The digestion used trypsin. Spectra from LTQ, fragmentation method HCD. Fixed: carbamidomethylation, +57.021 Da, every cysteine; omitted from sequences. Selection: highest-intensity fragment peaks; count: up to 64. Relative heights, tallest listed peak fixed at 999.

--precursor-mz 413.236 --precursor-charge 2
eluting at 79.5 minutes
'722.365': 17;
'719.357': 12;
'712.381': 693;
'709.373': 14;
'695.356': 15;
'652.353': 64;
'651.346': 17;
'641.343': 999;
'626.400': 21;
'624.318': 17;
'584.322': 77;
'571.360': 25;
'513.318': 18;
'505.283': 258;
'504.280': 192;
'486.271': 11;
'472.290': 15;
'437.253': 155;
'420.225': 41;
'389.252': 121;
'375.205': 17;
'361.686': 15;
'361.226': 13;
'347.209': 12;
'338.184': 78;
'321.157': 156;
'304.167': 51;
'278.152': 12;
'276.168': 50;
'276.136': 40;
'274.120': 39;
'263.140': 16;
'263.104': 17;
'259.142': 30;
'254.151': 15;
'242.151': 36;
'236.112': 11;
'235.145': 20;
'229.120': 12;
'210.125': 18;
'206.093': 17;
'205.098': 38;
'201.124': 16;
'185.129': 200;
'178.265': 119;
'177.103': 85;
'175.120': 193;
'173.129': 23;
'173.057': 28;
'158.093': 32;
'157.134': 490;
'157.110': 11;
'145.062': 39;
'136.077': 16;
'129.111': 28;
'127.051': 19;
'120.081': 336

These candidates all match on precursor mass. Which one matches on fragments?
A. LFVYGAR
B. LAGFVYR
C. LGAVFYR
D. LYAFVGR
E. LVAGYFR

(B)

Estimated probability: 99%
What each peak is: 641.343 is y5; 712.381 is y6; 157.134 is a2; 120.081 is imm F; 185.129 is b2; 175.120 is y1; 321.157 is y2-NH3; 437.253 is y3; 177.103 is int GF-CO; 338.184 is y2; 584.322 is y4; 304.167 is int GFV; 420.225 is y3-NH3; 276.136 is int AGF; 205.098 is int GF; 242.151 is b3; 158.093 is y1-NH3; 235.145 is int VY-CO; 624.318 is y5-NH3; 375.205 is int AGFV; 263.140 is int VY; 136.077 is imm Y; 695.356 is y6-NH3; 157.110 is y1-H2O